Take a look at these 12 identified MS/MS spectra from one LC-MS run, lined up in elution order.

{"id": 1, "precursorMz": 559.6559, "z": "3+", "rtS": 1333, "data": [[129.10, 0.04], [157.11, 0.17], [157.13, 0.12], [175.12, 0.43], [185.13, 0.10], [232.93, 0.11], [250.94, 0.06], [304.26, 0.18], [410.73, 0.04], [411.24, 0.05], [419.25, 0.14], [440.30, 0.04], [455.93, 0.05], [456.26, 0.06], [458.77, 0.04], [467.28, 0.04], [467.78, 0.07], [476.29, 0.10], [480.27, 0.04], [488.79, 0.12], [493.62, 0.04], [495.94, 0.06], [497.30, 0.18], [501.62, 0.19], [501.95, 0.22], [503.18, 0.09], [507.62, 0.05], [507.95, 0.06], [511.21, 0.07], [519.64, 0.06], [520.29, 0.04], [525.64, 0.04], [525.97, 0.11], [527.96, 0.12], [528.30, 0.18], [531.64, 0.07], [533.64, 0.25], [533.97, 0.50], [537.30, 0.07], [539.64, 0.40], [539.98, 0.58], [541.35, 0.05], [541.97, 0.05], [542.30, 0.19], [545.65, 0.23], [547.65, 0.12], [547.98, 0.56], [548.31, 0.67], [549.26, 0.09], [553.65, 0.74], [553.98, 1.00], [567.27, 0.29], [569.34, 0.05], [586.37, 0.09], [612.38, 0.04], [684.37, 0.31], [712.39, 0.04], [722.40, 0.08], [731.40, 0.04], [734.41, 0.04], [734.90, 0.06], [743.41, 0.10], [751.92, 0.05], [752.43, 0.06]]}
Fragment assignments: 157.11 y1-H2O | 157.13 a2 | 175.12 y1 | 185.13 b2 | 410.73 y7-NH3++ | 411.24 y3 | 419.25 y7++ | 440.30 b4 | 488.79 y8-NH3++ | 497.30 y8++ | 541.35 a5 | 553.65 prec-H2O+++ | 553.98 prec-NH3+++ | 569.34 b5 | 684.37 b6 | 743.41 b13-NH3++ | 751.92 b13++ | 752.43 b13++ 13C
Peptide candidates:
  ALVREDRGGRRVHR (99%)
Mods: none; Chemical formula: C68H121N31O19; Mass error: +0.2 ppm; Source protein: Alpha-1B-glycoprotein (A1BG, P04217)

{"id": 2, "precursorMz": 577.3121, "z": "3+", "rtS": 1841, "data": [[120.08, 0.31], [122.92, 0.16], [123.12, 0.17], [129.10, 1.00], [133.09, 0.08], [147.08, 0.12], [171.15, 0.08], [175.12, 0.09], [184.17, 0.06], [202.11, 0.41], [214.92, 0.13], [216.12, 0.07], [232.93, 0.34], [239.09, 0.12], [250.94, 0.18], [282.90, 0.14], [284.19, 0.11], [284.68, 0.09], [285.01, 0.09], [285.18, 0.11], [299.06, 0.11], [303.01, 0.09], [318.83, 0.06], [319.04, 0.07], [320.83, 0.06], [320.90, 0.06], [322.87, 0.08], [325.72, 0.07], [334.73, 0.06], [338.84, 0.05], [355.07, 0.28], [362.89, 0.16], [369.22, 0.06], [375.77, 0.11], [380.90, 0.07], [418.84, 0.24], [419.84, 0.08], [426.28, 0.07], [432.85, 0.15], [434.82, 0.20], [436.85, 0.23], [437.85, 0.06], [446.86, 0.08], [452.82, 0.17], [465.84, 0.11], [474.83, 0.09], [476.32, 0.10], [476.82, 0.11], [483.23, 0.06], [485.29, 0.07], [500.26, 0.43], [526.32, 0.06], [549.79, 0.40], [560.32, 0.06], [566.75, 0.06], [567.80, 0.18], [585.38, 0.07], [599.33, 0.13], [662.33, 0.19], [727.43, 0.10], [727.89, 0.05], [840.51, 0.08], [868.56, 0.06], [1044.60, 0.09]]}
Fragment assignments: 120.08 Imm-F | 202.11 y3++ | 483.23 y4-NH3 | 500.26 y4 | 599.33 y5 | 727.43 y6 | 727.89 y13++ | 840.51 y7 | 1044.60 y9
Peptide candidates:
  FKDSAHGFLKVPPRM (99%)
Mods: none; Chemical formula: C80H124N22O19S; Mass error: +0.6 ppm; Source protein: Serotransferrin (TF, P02787)

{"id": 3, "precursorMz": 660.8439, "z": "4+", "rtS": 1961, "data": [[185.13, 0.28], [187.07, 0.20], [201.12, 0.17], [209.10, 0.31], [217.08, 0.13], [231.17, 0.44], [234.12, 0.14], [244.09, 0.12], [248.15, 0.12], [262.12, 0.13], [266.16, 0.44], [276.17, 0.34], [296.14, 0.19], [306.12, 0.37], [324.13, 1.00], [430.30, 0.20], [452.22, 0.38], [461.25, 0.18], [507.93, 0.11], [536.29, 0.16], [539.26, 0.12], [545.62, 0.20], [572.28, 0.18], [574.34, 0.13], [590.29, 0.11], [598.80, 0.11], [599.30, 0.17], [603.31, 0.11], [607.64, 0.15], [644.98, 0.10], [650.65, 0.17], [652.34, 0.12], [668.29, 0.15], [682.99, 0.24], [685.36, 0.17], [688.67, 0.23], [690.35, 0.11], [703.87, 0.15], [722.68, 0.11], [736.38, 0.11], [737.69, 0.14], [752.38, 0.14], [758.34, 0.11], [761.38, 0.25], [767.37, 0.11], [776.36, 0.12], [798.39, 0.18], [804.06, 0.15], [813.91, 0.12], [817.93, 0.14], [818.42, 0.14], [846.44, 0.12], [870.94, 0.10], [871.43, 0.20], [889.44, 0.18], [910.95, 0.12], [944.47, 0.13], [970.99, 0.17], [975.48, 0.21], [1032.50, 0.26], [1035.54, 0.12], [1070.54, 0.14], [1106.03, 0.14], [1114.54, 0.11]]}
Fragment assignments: 185.13 internal AL | 187.07 b2 | 209.10 internal AH | 217.08 internal SE | 231.17 y2 | 234.12 internal NF-CO | 244.09 internal EN | 262.12 internal NF | 266.16 internal HK | 276.17 internal FK | 296.14 a3 | 306.12 b3-H2O | 324.13 b3 | 430.30 y4 | 452.22 b4 | 461.25 internal NFKA | 507.93 b13+++ | 539.26 b5 | 545.62 b14+++ | 607.64 b16+++ | 650.65 b17+++ | 668.29 b6 | 688.67 b18+++ | 703.87 b12++ | 737.69 b19+++ | 752.38 b13-H2O++ | 761.38 b13++ | 767.37 b7 | 804.06 b21+++ | 817.93 b14++ | 846.44 b15++ | 910.95 b16++ | 1032.50 b18++ | 1106.03 b19++ | 1114.54 b10-NH3
Peptide candidates:
  DAHKSEVAHRFKDLGEENFKALV (99%)
Mods: none; Chemical formula: C117H182N34O36; Mass error: +0.3 ppm; Source protein: Albumin (ALB, P02768)

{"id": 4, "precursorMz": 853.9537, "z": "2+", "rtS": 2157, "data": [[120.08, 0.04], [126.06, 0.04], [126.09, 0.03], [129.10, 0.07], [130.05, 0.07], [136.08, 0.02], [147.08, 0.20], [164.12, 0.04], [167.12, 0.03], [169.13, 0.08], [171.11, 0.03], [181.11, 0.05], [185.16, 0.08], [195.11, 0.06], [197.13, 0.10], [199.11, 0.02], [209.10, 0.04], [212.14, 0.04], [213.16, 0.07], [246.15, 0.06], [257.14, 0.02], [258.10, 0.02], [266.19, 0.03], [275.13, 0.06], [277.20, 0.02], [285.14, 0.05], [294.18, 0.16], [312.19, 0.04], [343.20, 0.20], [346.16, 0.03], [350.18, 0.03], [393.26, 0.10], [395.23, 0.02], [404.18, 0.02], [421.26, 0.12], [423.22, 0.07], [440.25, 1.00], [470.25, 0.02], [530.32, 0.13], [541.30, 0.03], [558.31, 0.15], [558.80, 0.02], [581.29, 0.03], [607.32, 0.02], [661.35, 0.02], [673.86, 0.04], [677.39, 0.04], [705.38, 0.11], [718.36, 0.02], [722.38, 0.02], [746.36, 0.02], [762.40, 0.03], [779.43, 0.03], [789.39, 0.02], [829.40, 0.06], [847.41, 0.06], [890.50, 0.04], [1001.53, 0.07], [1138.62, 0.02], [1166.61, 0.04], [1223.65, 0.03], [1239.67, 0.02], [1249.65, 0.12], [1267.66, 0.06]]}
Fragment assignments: 120.08 Imm-F | 130.05 y1-NH3 | 147.08 y1 | 167.12 internal PP-CO | 169.13 internal PV-CO | 171.11 internal TP-CO | 181.11 internal AH-CO | 185.16 a2 | 195.11 internal PP | 197.13 internal PV | 199.11 internal TP | 209.10 internal AH | 213.16 b2 | 246.15 y2 | 257.14 internal HF-CO | 266.19 b3-H2O | 275.13 internal HH | 285.14 internal HF | 294.18 internal PPV | 343.20 y3 | 346.16 internal AHH | 393.26 a4 | 395.23 internal TPPV | 421.26 b4 | 423.22 y4-NH3 | 440.25 y4 | 470.25 internal HFGK | 530.32 a5 | 541.30 y5 | 558.31 b5 | 673.86 b12-H2O++ | 677.39 a6 | 705.38 b6 | 722.38 b13-H2O++ | 762.40 b7 | 890.50 b8 | 1001.53 b9-H2O | 1138.62 a10 | 1166.61 b10 | 1239.67 a11 | 1249.65 b11-H2O | 1267.66 b11
Peptide candidates:
  VLAHHFGKEFTPPVQ (99%)
Mods: none; Chemical formula: C81H119N21O20; Mass error: -0.7 ppm; Source protein: Hemoglobin subunit beta (HBB, P68871)

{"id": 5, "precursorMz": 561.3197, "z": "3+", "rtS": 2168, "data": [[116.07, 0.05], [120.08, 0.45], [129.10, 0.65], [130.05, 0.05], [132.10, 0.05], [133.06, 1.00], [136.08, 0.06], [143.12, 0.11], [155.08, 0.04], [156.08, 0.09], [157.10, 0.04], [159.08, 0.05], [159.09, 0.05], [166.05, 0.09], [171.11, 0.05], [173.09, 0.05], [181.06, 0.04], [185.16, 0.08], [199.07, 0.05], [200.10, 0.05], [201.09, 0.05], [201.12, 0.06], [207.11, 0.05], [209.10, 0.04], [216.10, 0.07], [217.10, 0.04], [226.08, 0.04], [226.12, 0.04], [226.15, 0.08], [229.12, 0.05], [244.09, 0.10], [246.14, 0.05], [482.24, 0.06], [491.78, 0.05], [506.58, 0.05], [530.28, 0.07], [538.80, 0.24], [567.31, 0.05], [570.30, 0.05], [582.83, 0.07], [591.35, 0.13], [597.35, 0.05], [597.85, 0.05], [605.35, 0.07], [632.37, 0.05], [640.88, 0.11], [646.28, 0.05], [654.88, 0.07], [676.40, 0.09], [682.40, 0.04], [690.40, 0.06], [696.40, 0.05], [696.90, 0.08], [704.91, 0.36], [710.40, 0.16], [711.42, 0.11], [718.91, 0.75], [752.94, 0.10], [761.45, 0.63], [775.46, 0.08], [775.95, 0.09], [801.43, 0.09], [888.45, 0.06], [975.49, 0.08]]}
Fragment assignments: 133.06 y1 | 216.10 a2 | 226.08 b2-H2O | 229.12 y2-NH3 | 244.09 b2 | 246.14 y2 | 491.78 b8++ | 605.35 b10++ | 654.88 b11++ | 690.40 b12++ | 710.40 b13-NH3++ | 711.42 y13-NH3++ | 718.91 b13++ | 775.46 b14++ | 775.95 y14-NH3++
Peptide candidates:
  NEVKRAQRQVVAGLN (99%)
Mods: none; Chemical formula: C70H124N26O22; Mass error: -0.6 ppm; Source protein: Kininogen-1 (KNG1, P01042)

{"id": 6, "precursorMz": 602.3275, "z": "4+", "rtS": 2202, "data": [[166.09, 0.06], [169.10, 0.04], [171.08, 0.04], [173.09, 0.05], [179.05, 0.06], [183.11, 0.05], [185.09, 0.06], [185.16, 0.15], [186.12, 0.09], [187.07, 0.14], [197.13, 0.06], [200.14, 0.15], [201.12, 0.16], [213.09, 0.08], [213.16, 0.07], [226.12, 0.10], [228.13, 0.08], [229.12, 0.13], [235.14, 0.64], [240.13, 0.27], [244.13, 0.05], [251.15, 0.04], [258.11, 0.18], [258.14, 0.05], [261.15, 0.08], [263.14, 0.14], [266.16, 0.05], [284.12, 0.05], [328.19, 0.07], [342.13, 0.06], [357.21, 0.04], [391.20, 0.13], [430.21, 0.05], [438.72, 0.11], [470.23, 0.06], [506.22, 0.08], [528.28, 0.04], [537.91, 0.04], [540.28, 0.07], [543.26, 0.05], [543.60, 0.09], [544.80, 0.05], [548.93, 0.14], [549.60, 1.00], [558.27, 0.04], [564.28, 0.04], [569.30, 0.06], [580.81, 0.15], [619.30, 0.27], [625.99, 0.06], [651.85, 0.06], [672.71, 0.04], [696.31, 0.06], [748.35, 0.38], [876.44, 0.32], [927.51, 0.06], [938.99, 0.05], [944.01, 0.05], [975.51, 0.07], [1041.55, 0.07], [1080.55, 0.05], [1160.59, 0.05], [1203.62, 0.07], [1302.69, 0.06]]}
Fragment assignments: 235.14 a2 | 263.14 b2 | 328.19 internal IVD | 357.21 internal VEK | 391.20 y3 | 430.21 y7-NH3++ | 438.72 y7++ | 506.22 y4 | 544.80 y9++ | 619.30 y5 | 651.85 y11++ | 672.71 b18+++ | 748.35 y6 | 876.44 y7 | 944.01 y17++ | 975.51 y8 | 1203.62 y10 | 1302.69 y11
Peptide candidates:
  YVEKGTQGKIVDLVKELDRDT (99%)
Mods: none; Chemical formula: C105H176N28O36; Mass error: +0.3 ppm; Source protein: Alpha-1-antitrypsin (SERPINA1, P01009)

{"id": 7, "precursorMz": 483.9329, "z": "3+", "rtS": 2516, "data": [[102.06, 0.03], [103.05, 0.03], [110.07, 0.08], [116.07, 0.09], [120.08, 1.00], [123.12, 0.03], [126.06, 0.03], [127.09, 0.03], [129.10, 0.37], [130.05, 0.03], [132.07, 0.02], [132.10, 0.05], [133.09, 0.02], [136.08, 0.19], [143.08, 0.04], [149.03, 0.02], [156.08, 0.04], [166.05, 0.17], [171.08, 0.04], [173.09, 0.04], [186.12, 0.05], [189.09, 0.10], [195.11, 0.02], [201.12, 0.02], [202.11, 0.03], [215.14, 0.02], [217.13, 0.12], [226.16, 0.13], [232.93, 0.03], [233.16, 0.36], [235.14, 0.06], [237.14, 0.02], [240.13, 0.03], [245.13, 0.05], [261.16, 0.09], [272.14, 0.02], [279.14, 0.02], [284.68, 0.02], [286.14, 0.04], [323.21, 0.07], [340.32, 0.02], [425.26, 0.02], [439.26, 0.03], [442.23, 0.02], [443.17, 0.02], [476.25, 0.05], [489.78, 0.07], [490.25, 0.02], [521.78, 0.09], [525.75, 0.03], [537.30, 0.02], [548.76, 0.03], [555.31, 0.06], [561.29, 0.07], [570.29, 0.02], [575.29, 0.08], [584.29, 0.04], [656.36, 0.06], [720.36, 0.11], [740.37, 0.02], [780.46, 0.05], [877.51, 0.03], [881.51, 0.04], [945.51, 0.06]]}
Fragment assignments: 102.06 y1-CH4SO | 120.08 Imm-F | 166.05 y1 | 195.11 internal PP | 215.14 y2-CH4SO | 217.13 internal FP-CO | 226.16 internal PK | 233.16 a2 | 245.13 internal FP | 261.16 b2 | 279.14 y2 | 323.21 internal PPK | 442.23 internal PKDT | 489.78 y9-CH4SO++ | 521.78 y9++ | 555.31 internal PKDTL | 656.36 y6-CH4SO | 720.36 y6 | 881.51 y8-CH4SO | 945.51 y8
Peptide candidates:
  FLFPPKPKDTLM[Oxidation] (98%)
Mods: oxidation on M12; Chemical formula: C70H108N14O17S; Mass error: +2.1 ppm

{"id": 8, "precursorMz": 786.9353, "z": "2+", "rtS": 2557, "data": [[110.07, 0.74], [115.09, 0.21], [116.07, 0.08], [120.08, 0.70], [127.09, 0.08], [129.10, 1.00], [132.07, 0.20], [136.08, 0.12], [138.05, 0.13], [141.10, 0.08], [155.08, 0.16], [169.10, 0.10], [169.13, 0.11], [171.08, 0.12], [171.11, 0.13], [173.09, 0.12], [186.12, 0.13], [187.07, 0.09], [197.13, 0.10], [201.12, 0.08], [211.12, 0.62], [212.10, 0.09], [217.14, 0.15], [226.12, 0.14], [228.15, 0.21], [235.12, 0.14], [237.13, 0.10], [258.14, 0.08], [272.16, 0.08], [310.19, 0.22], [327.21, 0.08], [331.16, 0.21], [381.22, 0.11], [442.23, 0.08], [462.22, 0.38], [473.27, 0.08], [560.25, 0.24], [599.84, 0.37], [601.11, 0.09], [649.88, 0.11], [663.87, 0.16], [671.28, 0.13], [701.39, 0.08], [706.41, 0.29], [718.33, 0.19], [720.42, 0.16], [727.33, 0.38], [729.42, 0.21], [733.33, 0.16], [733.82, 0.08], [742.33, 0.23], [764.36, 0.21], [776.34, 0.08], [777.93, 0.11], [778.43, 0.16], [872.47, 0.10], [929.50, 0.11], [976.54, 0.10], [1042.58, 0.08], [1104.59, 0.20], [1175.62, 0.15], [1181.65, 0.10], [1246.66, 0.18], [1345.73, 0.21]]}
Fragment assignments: 120.08 Imm-F | 211.12 b2-NH3 | 228.15 b2 | 310.19 b3-NH3 | 327.21 b3 | 381.22 b4-NH3 | 599.84 b12++ | 663.87 b13++ | 701.39 y6 | 720.42 b14++ | 777.93 prec-H2O++ | 778.43 prec-NH3++ | 872.47 b9 | 929.50 b10 | 1042.58 b11 | 1104.59 y10 | 1175.62 y11 | 1181.65 b12-NH3 | 1246.66 y12 | 1345.73 y13
Peptide candidates:
  ARVAAGAFQGLRQLD (99%)
Mods: none; Chemical formula: C68H113N23O20; Mass error: +1.8 ppm; Source protein: Leucine-rich alpha-2-glycoprotein (LRG1, P02750)

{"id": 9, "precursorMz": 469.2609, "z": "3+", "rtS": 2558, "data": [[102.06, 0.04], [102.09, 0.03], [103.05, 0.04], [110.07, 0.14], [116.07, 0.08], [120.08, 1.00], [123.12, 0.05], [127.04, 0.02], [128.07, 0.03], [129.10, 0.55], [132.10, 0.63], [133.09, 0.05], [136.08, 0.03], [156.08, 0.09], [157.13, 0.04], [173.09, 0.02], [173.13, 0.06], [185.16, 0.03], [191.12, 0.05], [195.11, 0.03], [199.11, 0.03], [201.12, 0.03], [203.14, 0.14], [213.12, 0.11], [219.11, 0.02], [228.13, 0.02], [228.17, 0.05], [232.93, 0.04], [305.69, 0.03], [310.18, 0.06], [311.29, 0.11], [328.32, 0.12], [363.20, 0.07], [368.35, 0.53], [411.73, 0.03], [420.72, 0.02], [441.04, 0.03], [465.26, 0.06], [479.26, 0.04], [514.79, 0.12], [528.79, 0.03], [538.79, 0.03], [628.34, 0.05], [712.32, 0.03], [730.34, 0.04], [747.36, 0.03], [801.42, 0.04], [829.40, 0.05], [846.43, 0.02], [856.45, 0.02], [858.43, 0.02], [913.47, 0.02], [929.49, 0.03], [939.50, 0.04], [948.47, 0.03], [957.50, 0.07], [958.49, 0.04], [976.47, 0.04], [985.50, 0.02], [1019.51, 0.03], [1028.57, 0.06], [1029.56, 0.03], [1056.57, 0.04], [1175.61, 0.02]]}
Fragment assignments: 102.06 Imm-E | 120.08 Imm-F | 132.10 y1 | 203.14 y2 | 228.17 b2 | 479.26 b8++ | 528.79 b9++ | 856.45 b7 | 939.50 b8-H2O | 957.50 b8 | 1028.57 a9 | 1056.57 b9
Peptide candidates:
  VKELDRDTVFAL (99%)
Mods: none; Chemical formula: C63H104N16O20; Mass error: -0.3 ppm; Source protein: Alpha-1-antitrypsin (SERPINA1, P01009)

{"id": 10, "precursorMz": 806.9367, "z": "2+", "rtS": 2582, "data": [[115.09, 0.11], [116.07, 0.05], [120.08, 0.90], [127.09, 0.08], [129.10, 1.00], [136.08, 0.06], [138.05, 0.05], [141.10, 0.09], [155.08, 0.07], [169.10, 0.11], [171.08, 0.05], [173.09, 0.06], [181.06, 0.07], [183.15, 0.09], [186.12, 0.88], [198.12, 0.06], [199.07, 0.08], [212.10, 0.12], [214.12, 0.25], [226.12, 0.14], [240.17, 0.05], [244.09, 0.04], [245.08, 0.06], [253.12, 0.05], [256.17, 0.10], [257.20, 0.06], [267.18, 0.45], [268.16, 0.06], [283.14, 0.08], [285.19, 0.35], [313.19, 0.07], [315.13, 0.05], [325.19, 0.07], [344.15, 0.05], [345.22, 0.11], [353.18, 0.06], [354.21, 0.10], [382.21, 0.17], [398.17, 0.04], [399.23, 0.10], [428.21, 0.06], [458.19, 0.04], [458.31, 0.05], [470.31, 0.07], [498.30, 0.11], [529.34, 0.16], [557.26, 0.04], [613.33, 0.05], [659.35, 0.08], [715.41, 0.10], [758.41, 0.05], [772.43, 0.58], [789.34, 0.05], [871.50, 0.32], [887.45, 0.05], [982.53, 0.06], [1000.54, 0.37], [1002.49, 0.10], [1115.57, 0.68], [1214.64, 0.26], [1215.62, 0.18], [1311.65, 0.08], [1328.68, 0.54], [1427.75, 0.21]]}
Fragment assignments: 169.10 b2-NH3 | 186.12 b2 | 214.12 internal VN | 244.09 internal GGE | 245.08 internal DE | 257.20 a3 | 267.18 b3-H2O | 268.16 b3-NH3 | 285.19 b3 | 313.19 internal VNV | 315.13 internal GGEA | 344.15 internal VDE | 345.22 y3 | 382.21 b4-NH3 | 399.23 b4 | 428.21 internal VNVD | 458.19 internal NVDE | 458.31 y4 | 470.31 a5 | 498.30 b5 | 529.34 y5 | 613.33 b6 | 715.41 y7 | 772.43 y8 | 871.50 y9 | 982.53 y10-H2O | 1000.54 y10 | 1115.57 y11 | 1214.64 y12 | 1311.65 y13-NH3 | 1328.68 y13 | 1427.75 y14
Peptide candidates:
  GKVNVDEVGGEALGRL (99%)
Mods: none; Chemical formula: C68H117N21O24; Mass error: +0.5 ppm; Source protein: Hemoglobin subunit beta (HBB, P68871)

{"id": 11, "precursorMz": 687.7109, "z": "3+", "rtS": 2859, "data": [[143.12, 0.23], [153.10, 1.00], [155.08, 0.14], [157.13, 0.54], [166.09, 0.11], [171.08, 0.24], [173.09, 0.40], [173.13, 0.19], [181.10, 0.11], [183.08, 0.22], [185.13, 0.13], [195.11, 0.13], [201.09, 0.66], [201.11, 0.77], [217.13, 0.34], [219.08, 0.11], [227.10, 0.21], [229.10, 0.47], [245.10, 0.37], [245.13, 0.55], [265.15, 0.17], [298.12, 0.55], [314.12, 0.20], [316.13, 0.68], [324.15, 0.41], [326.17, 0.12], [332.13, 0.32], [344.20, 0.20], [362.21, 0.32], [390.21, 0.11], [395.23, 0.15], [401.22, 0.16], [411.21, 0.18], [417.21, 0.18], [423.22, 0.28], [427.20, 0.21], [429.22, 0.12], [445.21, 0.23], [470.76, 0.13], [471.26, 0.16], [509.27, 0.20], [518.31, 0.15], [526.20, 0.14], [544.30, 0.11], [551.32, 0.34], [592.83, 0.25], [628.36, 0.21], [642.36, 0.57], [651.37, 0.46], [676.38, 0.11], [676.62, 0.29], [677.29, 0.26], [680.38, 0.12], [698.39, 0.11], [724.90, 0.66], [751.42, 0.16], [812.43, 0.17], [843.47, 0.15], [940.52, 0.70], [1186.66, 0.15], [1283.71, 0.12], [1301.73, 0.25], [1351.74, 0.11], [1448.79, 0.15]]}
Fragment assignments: 157.13 a2 | 166.09 y1 | 185.13 b2 | 265.15 y2 | 509.27 y4 | 676.38 y11++ | 724.90 y12++ | 751.42 y6 | 1351.74 y11 | 1448.79 y12
Peptide candidates:
  AIPMSIPPEVKFNKPFVF (90%)
Mods: none; Chemical formula: C101H153N21O23S; Mass error: -2.9 ppm; Source protein: Alpha-1-antitrypsin (SERPINA1, P01009)

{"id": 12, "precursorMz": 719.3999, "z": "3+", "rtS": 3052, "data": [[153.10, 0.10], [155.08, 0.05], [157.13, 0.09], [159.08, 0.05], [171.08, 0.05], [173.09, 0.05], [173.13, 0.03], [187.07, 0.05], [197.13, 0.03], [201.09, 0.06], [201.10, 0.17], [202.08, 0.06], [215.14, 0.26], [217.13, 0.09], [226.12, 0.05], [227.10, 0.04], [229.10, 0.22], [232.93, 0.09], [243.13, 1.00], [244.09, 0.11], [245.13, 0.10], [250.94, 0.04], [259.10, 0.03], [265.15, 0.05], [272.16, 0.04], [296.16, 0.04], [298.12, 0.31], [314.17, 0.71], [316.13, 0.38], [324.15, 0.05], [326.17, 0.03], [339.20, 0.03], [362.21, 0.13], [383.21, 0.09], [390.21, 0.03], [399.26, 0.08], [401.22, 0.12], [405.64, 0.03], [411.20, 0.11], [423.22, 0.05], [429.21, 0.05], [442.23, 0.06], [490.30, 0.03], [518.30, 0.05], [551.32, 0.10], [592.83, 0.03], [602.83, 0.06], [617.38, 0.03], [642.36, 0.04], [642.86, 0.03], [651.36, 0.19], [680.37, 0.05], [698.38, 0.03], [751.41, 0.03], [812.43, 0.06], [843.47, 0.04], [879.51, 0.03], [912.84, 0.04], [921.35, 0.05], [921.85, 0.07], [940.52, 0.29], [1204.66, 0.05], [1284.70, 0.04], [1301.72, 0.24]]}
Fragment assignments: 173.09 internal EA-CO | 201.09 internal EA | 201.10 internal PM-CO | 215.14 a2 | 217.13 internal PF-CO | 227.10 internal PE | 229.10 internal PM | 243.13 b2 | 245.13 internal PF | 265.15 y2 | 296.16 b3-H2O | 298.12 internal PMS-H2O | 314.17 b3 | 316.13 internal PMS | 324.15 internal PPE | 326.17 internal PEV | 362.21 y3 | 390.21 internal KFN | 423.22 internal PPEV | 429.21 internal IPMS | 490.30 y4 | 518.30 internal KFNK | 551.32 internal PPEVK | 642.36 y11-H2O++ | 651.36 y11++ | 698.38 internal PPEVKF | 751.41 y6 | 879.51 y7 | 1204.66 y10 | 1284.70 y11-NH3 | 1301.72 y11
Peptide candidates:
  LEAIPMSIPPEVKFNKPFV (99%)
Mods: none; Chemical formula: C103H162N22O26S; Mass error: +1.3 ppm; Source protein: Alpha-1-antitrypsin (SERPINA1, P01009)

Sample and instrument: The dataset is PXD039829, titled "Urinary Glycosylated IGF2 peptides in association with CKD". Source species: Homo sapiens. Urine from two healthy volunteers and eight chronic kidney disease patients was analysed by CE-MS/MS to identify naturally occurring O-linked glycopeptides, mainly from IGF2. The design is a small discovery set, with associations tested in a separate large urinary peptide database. Digestion enzyme: none used.